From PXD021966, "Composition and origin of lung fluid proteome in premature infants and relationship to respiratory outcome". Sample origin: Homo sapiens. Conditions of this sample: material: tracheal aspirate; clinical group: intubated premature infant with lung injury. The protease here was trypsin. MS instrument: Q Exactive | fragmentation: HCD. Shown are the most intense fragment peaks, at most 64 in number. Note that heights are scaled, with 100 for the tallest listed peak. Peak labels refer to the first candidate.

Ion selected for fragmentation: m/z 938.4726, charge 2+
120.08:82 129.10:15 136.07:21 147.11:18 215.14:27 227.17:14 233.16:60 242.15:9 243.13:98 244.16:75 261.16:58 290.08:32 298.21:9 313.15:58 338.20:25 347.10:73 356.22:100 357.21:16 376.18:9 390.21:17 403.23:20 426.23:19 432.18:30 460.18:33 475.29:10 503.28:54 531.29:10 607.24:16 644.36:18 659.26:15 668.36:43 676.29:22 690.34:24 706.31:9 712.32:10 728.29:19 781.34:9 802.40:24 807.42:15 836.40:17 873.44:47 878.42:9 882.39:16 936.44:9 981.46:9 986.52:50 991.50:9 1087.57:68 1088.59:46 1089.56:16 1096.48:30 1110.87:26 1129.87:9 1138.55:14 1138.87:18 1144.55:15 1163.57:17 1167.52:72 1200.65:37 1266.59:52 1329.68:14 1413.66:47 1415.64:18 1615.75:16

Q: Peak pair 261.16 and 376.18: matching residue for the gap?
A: Observed difference: 115.02. Matching residue: aspartate (D). Residue mass: 115.03.

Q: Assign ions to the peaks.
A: 120.08: immonium F, 244.16: y2, 1087.57: y10, 233.16: a2, 261.16: b2, 986.52: y9, 873.44: y8, 1200.65: y11, 290.08: internal ADC, 802.40: y7, 676.29: b6, 147.11: y1, 1615.75: b15-NH3, 659.26: b6-NH3, 129.10: y1-H2O, 1329.68: y12, 376.18: b3

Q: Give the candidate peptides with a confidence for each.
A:
1. FLDGNELTLADCNLLPK, probability 99%